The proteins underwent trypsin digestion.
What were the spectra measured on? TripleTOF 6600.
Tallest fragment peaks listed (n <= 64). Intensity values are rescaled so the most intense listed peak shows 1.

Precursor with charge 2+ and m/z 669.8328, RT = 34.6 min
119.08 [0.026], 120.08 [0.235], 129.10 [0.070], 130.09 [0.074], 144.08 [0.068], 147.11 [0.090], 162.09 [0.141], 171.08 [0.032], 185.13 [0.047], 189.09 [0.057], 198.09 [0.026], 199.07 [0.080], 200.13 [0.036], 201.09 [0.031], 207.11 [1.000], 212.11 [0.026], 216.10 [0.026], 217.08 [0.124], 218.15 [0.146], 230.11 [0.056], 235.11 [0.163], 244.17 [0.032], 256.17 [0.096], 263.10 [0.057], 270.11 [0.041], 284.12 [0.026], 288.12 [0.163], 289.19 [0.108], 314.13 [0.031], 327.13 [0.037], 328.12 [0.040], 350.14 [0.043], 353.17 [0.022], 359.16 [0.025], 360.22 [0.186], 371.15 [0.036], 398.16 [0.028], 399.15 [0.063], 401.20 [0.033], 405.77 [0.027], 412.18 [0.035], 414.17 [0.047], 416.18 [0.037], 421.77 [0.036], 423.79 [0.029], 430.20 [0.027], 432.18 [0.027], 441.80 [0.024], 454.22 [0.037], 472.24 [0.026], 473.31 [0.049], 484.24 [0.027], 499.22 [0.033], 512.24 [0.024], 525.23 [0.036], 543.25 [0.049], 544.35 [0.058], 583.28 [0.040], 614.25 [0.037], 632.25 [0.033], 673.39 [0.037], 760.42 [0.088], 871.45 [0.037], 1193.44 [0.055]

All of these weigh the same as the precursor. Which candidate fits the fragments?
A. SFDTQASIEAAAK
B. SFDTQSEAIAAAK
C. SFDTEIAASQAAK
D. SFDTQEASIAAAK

Best fit: B
Matches among the b and y ions: 7 for A, 10 for B, 5 for C and 8 for D.

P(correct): 0.99
Peak identities: 120.08: imm(F), 129.10: y1-H2O, 130.09: y1-NH3, 147.11: y1, 185.13: internal AI, 189.09: internal DT-CO, 198.09: internal QS-H2O, 199.07: internal DT-H2O, 207.11: a2, 216.10: internal QS, 217.08: internal DT, 218.15: y2, 230.11: internal TQ, 235.11: b2, 256.17: internal AIA, 263.10: internal FD, 288.12: internal SEA, 289.19: y3, 350.14: b3, 360.22: y4, 401.20: internal SEAI, 473.31: y5, 544.35: y6, 673.39: y7, 760.42: y8, 871.45: y9-NH3